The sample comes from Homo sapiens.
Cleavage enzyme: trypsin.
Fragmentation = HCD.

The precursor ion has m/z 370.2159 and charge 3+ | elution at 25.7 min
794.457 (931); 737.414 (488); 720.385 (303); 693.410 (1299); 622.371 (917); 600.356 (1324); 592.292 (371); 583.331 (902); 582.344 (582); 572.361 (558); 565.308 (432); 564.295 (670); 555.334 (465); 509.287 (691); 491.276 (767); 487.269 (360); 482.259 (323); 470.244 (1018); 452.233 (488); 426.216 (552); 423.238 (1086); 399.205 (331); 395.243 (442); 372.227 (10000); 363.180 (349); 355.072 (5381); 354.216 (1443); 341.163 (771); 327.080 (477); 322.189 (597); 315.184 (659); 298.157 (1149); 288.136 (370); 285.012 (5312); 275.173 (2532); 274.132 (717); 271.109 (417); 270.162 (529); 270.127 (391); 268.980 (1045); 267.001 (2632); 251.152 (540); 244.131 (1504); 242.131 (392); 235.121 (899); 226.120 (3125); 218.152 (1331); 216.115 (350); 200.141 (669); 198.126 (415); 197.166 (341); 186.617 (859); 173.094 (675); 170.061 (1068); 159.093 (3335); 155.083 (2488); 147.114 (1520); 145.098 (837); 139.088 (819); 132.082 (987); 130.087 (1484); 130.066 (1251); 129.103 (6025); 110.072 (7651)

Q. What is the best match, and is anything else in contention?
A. KWTALHPGAK - very strong

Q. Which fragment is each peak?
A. {"imm H": 110.072, "y1-H2O": 129.103, "y1-NH3": 130.087, "int(TA-CO)": 145.098, "y1": 147.114, "int(PG)": 155.083, "imm W": 159.093, "int(TA)": 173.094, "y4 2+": 186.617, "y2-H2O": 200.141, "y2": 218.152, "int(PGA)": 226.120, "int(HP)": 235.121, "int(LH)": 251.152, "int(WT-H2O)": 270.127, "y3": 275.173, "int(WT)": 288.136, "b2-NH3": 298.157, "b2": 315.184, "int(ALH)": 322.189, "y4-H2O": 354.216, "int(HPGA)": 363.180, "y4": 372.227, "b3-NH3": 399.205, "int(TALH)": 423.238, "b4-NH3": 470.244, "y9-NH3 2+": 482.259, "b4": 487.269, "y5": 509.287, "a5": 572.361, "b5-H2O": 582.344, "b5-NH3": 583.331, "b5": 600.356, "y6": 622.371, "y7": 693.410, "b6-NH3": 720.385, "b6": 737.414, "y8": 794.457}

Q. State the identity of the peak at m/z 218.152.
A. For m/z 218.152, the assignment is y2: the last 2 residues (AK), charge 1+.

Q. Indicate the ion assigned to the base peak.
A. The m/z 372.227 peak is y4, meaning the last 4 residues (PGAK), charge 1+.